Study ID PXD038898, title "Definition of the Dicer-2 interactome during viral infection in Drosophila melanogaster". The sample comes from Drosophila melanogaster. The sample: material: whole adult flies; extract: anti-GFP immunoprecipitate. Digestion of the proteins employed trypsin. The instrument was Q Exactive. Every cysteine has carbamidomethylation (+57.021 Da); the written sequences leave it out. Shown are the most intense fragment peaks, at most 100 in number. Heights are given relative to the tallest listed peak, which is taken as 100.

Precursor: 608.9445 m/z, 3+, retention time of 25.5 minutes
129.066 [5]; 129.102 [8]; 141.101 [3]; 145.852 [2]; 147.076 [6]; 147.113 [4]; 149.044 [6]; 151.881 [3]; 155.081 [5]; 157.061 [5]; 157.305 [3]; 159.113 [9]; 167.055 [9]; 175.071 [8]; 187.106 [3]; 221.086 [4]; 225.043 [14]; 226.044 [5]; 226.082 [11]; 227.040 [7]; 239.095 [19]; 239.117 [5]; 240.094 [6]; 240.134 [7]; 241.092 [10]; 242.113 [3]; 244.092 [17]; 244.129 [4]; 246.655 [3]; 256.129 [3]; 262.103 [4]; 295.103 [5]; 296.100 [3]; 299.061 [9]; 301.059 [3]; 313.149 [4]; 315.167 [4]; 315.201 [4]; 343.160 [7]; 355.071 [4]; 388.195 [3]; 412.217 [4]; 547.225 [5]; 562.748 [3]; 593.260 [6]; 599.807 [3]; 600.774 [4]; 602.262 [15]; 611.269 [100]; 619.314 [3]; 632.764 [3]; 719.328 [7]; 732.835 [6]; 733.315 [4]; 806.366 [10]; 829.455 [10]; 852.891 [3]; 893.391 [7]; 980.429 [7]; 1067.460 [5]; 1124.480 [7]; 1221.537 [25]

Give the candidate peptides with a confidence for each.
SSSVSGVPGSSSSSSSSSHK
How sure: high, 99%
Runners-up: n/a

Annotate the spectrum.
129.102 is y1-H2O; 147.076 is a2; 147.113 is y1; 155.081 is internal-PG; 157.061 is b2-H2O; 159.113 is internal-SV-CO; 175.071 is b2; 187.106 is internal-SV; 242.113 is internal-PGS; 244.092 is b3-H2O; 244.129 is internal-VSG; 262.103 is b3; 343.160 is b4-H2O; 562.748 is y12++; 602.262 is y13-H2O++; 611.269 is y13++; 719.328 is y7; 732.835 is y16++; 806.366 is y8; 893.391 is y9; 980.429 is y10; 1067.460 is y11; 1124.480 is y12; 1221.537 is y13

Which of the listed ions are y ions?
y1, y7, y8, y9, y10, y11, y12, y13 and y16.

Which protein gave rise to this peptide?
Cyclin-T (CycT, O96433), residues 373 to 392 (other genes whose proteins hold it: 1).

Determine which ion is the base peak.
m/z 611.269 is identified as y13++, representing the last 13 residues (PGSSSSSSSSSHK), charge 2+.